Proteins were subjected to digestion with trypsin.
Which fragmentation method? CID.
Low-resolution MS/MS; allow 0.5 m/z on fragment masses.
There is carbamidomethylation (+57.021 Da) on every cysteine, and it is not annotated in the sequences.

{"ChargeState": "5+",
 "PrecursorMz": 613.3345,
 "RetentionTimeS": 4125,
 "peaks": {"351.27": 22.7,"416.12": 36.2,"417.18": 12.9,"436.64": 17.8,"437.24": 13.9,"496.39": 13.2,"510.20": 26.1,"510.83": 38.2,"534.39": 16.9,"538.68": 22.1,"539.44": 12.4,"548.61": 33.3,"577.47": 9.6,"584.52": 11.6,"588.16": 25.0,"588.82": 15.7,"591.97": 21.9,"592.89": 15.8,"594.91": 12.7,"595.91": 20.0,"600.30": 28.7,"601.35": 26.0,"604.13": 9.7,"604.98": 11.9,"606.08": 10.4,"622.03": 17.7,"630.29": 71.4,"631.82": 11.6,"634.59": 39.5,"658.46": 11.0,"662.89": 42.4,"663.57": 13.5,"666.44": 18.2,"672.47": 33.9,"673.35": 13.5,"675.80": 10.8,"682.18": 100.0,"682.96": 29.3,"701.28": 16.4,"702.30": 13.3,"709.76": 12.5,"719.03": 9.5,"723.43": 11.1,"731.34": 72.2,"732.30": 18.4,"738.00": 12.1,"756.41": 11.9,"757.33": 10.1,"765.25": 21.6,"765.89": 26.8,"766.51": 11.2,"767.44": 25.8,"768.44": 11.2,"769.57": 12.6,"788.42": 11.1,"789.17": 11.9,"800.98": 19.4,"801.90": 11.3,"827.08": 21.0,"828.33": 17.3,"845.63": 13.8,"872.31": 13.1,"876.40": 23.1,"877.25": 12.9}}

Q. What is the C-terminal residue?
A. Arginine, symbol R.

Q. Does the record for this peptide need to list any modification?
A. No modifications to list.

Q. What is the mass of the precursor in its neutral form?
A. Neutral mass: 3061.636 Da; formula: (m/z − 1.00728) × 5.

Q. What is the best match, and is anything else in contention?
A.
1. LNHHLSGLFGVSSLAWTGHLVHVAIPGSR	99%

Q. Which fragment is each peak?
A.
- 416.12: y4
- 417.18: y4 M+1
- 600.30: y6
- 630.29: y18+++
- 672.47: b19+++ or y13++
- 682.18: y20+++
- 767.44: b15++
- 800.98: y15++